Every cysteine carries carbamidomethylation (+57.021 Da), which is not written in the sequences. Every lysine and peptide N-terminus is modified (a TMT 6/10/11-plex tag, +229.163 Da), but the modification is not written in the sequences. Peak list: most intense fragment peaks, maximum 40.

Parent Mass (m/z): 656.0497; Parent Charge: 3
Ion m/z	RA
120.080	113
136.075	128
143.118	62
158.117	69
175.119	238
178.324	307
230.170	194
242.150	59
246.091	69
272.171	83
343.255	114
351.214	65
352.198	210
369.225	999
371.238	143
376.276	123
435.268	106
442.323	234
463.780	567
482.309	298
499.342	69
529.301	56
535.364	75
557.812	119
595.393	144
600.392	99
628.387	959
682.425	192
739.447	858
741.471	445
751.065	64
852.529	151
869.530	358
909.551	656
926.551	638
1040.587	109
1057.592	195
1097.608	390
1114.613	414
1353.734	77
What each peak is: 175.119 is y_1 +R, 272.171 is y_2 +P, 369.225 is y_3 +P, 482.309 is y_4 +L, 595.393 is y_5 +L, 682.425 is y_6 +S, 739.447 is y_7 +G, 852.529 is y_8 +L, 909.551 is y_9 +G, 1040.587 is y_10 +M, 1097.608 is y_11 +G, 343.255 is b_1 +L, 442.323 is b_2 +V, 499.342 is b_3 +G, 628.387 is b_4 +E, 741.471 is b_5 +L, 869.530 is b_6 +Q, 926.551 is b_7 +G, 1057.592 is b_8 +M, 1114.613 is b_9 +G, 351.214 is y_3-H2O, 352.198 is y_3-NH3, 1353.734 is b_12-H2O, 600.392 is a_4, 242.150 is int(LQ), 246.091 is int(GMG), 230.170 is intact tag
Match: LVGELQGMGLGSLLPPR
Assignment confidence: near certain, 99%
Modifications: only the fixed ones; Bonds covered: 16 of 16; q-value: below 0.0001; Measured neutral mass: 1965.127 Da; Order not shown by the fragments: none

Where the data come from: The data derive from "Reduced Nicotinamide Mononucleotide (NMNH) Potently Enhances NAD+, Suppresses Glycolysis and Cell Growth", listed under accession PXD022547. The sample under study is from Homo sapiens. The sample: material: cultured cells. Protease for the digest: trypsin. Spectra from Orbitrap Fusion Lumos, fragmentation method HCD.